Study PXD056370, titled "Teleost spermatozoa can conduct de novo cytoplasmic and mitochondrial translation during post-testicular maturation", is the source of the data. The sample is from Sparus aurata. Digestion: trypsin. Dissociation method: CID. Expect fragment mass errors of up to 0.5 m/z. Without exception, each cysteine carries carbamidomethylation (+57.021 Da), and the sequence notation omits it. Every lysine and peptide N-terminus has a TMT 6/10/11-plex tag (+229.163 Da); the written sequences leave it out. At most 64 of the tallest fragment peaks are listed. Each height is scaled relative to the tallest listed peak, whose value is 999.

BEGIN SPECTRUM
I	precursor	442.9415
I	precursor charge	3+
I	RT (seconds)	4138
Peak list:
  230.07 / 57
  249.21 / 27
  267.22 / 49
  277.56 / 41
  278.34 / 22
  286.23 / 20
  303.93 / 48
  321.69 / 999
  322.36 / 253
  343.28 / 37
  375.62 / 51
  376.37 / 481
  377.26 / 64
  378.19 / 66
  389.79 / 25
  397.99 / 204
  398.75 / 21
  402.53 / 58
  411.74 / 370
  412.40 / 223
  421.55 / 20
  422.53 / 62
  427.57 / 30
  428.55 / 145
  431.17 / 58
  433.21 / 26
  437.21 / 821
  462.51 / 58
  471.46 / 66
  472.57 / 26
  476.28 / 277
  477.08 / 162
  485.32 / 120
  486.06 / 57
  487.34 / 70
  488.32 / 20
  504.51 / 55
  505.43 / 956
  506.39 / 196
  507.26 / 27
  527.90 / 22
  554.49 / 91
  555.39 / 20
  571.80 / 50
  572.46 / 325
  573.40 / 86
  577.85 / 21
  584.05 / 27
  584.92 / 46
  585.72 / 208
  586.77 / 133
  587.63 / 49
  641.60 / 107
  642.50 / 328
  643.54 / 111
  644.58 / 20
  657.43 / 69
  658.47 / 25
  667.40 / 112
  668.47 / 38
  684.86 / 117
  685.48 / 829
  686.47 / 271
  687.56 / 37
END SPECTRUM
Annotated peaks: 321.69 y3++; 376.37 y1; 377.26 y1 M+1; 411.74 b5++; 437.21 parent-H2O+++; 471.46 b2; 472.57 b2 M+1; 476.28 b6++; 487.34 y2-H2O; 488.32 y2-H2O M+1; 505.43 y2; 506.39 y2 M+1; 554.49 b3-H2O; 572.46 b3; 573.40 b3 M+1; 642.50 y3; 643.54 y3 M+1; 685.48 b4; 686.47 b4 M+1
Likeliest peptide: LQTLHEK
Certainty: confident
Mods: only the fixed ones | Monoisotopic mass: 1325.8073 Da | Mass error: -3.5 ppm | Intensity explained: 67% | Cleavages seen: 5 of 6 | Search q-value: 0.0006 | Stretches of unproven order: L1-Q2